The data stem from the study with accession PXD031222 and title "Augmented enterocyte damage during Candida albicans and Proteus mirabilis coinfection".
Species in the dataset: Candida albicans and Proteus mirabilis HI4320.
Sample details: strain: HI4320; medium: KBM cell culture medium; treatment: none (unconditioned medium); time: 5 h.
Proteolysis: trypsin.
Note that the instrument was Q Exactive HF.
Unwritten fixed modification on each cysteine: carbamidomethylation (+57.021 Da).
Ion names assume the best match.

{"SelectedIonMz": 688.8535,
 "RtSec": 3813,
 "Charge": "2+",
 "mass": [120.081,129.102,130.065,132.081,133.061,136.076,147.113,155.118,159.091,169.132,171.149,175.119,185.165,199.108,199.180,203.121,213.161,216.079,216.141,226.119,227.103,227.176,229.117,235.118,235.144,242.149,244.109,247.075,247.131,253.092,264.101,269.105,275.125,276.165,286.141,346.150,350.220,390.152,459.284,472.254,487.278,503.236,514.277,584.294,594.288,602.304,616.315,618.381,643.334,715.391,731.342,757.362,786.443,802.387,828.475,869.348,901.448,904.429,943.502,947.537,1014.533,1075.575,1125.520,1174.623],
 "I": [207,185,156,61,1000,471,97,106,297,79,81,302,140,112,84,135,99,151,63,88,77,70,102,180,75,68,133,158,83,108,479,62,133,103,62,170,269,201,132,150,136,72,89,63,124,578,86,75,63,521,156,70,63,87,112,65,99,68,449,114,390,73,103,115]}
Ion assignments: [(133.061, "y1+"), (185.165, "a2+"), (199.180, "internal-II-CO"), (213.161, "b2+"), (227.176, "internal-II"), (229.117, "internal-DI"), (247.075, "y2-NH3+"), (247.131, "internal-HH-CO"), (253.092, "internal-HD"), (264.101, "y2+"), (275.125, "internal-HH"), (286.141, "internal-DAV"), (350.220, "b3+"), (390.152, "internal-HHD"), (459.284, "a4+"), (472.254, "b8++"), (487.278, "b4+"), (503.236, "internal-HHDI"), (584.294, "b5-H2O+"), (602.304, "b5+"), (715.391, "b6+"), (828.475, "b7+"), (943.502, "b8+"), (1014.533, "b9+")]
Match: LVHHDIIDAVMN
Confidence in the match: confident, 99%
Modified residues: none; Calculated monoisotopic mass: 1375.6918 Da; Mass error: +0.5 ppm; Bond coverage: 10 of 11; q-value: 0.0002; Protein: ATP-dependent 6-phosphofructokinase (pfkA, B4F159); Protein positions: 297-308; Observed mass: 1375.692 Da; Stretches of unproven order: L1-V2